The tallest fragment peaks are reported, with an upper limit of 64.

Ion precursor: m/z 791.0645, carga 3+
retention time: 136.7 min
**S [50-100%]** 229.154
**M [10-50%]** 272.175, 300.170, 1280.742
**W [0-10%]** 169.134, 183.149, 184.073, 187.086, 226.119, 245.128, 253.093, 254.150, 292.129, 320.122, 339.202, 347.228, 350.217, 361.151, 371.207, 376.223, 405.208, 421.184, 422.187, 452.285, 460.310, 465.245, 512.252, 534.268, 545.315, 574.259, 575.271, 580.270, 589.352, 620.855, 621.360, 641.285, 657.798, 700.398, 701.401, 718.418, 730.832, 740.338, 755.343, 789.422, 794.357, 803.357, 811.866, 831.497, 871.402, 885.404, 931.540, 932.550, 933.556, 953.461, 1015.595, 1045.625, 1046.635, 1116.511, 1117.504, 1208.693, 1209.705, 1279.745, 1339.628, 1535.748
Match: LVHDDKMNYNTFSGFLLFPI
Estimated probability: 90%
Theoretical neutral mass: 2370.1718 Da | Share of listed intensity explained: 40% | Bonds covered: 8 of 19 | Protein's organism: Salmo salar
Labelled peaks:
m/z 229.154: y2
m/z 292.129: internal FSG
m/z 350.217: b3
m/z 376.223: y3
m/z 465.245: b4
m/z 580.270: b5
m/z 657.798: b11-17^2
m/z 730.832: b12-18^2
m/z 803.357: b14-17^2
m/z 811.866: b14^2
m/z 885.404: b15^2
m/z 1116.511: b9
m/z 1117.504: b9 isotope

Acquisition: Sample: Salmo salar. Conditions of this sample: material: blood plasma. The digesting enzyme was trypsin. Acquired on Q Exactive.